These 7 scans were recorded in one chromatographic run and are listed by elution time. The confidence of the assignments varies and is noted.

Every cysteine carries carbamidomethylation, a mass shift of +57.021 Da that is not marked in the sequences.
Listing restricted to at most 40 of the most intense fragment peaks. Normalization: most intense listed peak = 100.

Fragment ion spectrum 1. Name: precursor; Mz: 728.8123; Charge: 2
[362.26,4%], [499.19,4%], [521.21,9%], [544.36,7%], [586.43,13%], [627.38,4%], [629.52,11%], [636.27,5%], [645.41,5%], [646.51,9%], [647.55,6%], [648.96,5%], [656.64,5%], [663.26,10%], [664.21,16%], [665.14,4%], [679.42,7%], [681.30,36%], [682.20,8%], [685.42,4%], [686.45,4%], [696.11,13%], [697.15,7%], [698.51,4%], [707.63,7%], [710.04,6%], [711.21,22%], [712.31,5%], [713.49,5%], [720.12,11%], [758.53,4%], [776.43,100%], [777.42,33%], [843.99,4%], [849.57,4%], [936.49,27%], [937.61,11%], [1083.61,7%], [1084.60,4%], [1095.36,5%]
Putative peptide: GSNDFCPPGYNTK 99%
Mods: only the fixed ones | Specificity: one end was not made by the enzyme | Residues whose order the peaks leave open: G1-D4, P8-Y10, N11-K13
Assignments: [(362.26, "y3"), (521.21, "b5"), (663.26, "b6-18"), (664.21, "b6-17"), (665.14, "b6-17 13C"), (679.42, "y6"), (681.30, "b6"), (682.20, "b6 13C"), (720.12, "precursor-18^2+"), (758.53, "y7-18"), (776.43, "y7"), (777.42, "y7 13C"), (936.49, "y8"), (937.61, "y8 13C"), (1083.61, "y9"), (1084.60, "y9 13C"), (1095.36, "b10")]

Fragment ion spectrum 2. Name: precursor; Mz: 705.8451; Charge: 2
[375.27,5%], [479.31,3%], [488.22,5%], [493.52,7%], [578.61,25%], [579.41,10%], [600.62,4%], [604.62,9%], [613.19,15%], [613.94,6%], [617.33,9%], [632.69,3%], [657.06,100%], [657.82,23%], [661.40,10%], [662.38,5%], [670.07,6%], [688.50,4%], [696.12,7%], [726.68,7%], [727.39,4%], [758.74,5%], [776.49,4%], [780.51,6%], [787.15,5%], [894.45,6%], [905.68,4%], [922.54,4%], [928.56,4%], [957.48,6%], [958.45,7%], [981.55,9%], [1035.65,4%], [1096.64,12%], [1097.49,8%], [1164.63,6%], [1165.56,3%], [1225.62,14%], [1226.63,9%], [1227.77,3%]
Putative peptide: ALEDSNYELEVK at M+1 99%
Mods: none | Residues whose order the peaks leave open: S5-N6, V11-K12
Assignments: [(375.27, "y3"), (604.62, "y10-18^2+"), (613.19, "b6-17 or y10^2+"), (617.33, "y5"), (670.07, "y11^2+"), (776.49, "b7-17"), (780.51, "y6"), (922.54, "b8"), (981.55, "y8"), (1035.65, "b9"), (1096.64, "y9"), (1097.49, "y9 13C"), (1164.63, "b10"), (1165.56, "b10 13C"), (1225.62, "y10"), (1226.63, "y10 13C")]

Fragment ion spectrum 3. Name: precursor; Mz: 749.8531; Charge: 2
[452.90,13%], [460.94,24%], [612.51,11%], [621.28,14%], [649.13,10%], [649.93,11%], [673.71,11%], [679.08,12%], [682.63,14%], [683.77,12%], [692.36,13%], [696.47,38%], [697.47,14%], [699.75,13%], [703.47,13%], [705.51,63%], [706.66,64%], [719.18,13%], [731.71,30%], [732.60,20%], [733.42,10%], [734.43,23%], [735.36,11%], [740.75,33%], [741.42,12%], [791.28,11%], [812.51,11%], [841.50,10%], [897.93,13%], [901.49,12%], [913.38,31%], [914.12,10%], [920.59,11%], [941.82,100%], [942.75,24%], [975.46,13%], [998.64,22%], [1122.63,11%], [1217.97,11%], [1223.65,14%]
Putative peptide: KLQWM[Oxidation]GGGTFTGEA 70%; else KLQW[Oxidation]MGGGTFTGEA 10%
The site of the modification is ambiguous.
Assignments for the leading candidate: [(612.51, "b11^2+"), (703.47, "b5"), (705.51, "b13^2+"), (740.75, "precursor-18^2+"), (975.46, "b9"), (1122.63, "b10"), (1223.65, "b11")]

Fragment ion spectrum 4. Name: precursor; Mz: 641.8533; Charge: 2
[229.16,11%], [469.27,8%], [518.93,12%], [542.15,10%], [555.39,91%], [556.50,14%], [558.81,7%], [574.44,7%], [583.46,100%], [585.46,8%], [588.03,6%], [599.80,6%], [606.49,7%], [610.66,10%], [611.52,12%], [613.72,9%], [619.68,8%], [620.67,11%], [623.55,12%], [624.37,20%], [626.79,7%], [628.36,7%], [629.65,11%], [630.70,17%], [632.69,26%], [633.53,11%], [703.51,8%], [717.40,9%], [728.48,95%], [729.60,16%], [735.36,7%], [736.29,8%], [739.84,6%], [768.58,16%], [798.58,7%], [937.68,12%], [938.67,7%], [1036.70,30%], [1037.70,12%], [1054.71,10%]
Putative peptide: ARDIVPGDIVEV 99%
Mods: none | Specificity: one end was not made by the enzyme | Residues whose order the peaks leave open: R2-V5, P6-G7, D8-I9
Assignments: [(229.16, "y2-18"), (469.27, "b9^2+"), (518.93, "b10^2+"), (555.39, "b5"), (556.50, "b5 13C"), (574.44, "y5"), (583.46, "b11^2+"), (606.49, "y11^2+"), (632.69, "precursor-18^2+"), (728.48, "y7"), (729.60, "y7 13C"), (937.68, "b9"), (938.67, "b9 13C"), (1036.70, "b10"), (1037.70, "b10 13C")]

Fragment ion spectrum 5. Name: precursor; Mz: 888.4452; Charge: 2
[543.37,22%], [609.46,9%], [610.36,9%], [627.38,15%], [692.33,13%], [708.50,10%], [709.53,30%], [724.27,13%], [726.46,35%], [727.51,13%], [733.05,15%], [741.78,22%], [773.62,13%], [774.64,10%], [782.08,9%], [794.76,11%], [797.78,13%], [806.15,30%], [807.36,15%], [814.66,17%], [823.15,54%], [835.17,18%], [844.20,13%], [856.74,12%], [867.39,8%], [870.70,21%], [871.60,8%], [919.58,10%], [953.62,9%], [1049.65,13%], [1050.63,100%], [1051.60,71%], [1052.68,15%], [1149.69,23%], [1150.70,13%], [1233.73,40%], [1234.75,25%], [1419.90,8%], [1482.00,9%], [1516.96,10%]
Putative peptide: VVGGENAVPHSWPWQI 90%
Mods: none | Specificity: one end was not made by the enzyme | Residues whose order the peaks leave open: V1-A7, H10-W12, P13-Q15
Assignments: [(543.37, "y4"), (609.46, "b7-18"), (627.38, "b7"), (708.50, "b8-18"), (726.46, "b8"), (727.51, "b8 13C"), (823.15, "b15^2+"), (953.62, "y7"), (1050.63, "y8"), (1051.60, "y8 13C"), (1149.69, "y9"), (1150.70, "y9 13C"), (1233.73, "b12"), (1234.75, "b12 13C")]

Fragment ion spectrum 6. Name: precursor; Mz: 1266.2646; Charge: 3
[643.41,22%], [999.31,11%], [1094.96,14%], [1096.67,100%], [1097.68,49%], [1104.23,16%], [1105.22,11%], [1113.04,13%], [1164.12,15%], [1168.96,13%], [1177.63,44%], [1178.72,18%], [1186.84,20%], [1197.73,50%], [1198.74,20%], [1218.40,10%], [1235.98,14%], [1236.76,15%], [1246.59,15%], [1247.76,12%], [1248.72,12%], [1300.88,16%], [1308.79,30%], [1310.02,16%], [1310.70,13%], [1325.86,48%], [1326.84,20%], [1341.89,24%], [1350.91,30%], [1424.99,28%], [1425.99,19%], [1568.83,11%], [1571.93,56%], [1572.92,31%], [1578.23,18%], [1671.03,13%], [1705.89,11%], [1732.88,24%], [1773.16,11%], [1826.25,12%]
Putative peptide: GSETSHCFTGLSPDNDYGVTVFVQTPNLEGPGVSVK at M+1 85%
Mods: only the fixed ones | Residues whose order the peaks leave open: G1-S2, E3-L11, S12-P13, D14-D16, Y17-T20, P26-E29, G30-K36
Assignments: [(643.41, "y7"), (1096.67, "y11"), (1097.68, "y11 13C"), (1113.04, "b21^2+"), (1177.63, "b11"), (1178.72, "b11 13C"), (1186.84, "b22^2+"), (1197.73, "y12"), (1198.74, "y12 13C"), (1218.40, "y23^2+"), (1235.98, "b23^2+"), (1246.59, "b12-18"), (1247.76, "b12-18 13C"), (1308.79, "y13-17"), (1325.86, "y13"), (1326.84, "y13 13C"), (1341.89, "b25-18^2+"), (1350.91, "b25^2+"), (1424.99, "y14"), (1425.99, "y14 13C"), (1571.93, "y15"), (1572.92, "y15 13C"), (1671.03, "y16"), (1705.89, "b16"), (1826.25, "y34^2+")]

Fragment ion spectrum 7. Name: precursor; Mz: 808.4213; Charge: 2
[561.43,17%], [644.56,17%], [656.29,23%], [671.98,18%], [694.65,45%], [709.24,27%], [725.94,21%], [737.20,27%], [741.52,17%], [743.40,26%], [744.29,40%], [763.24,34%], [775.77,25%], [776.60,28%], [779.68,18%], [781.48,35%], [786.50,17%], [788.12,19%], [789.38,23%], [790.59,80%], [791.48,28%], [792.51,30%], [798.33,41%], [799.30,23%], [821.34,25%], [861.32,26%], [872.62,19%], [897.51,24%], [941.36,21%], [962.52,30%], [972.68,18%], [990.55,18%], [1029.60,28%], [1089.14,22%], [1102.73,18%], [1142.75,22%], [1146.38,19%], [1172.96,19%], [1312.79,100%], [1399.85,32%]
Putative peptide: AGALCLASDIGLGLSPT 55%
Assignments: [(644.56, "y7"), (872.62, "y9"), (972.68, "b10"), (1029.60, "b11"), (1142.75, "b12"), (1312.79, "b14"), (1399.85, "b15")]

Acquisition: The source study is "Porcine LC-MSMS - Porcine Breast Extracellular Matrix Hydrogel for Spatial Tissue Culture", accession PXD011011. The origin of the sample is Sus scrofa domesticus. Recorded for this sample: material: decellularized breast fatty tissue extracellular matrix. Protein digestion was performed with trypsin. Mass spectrometer: LTQ Orbitrap Elite. The fragment scans are low resolution (about ±0.5 m/z).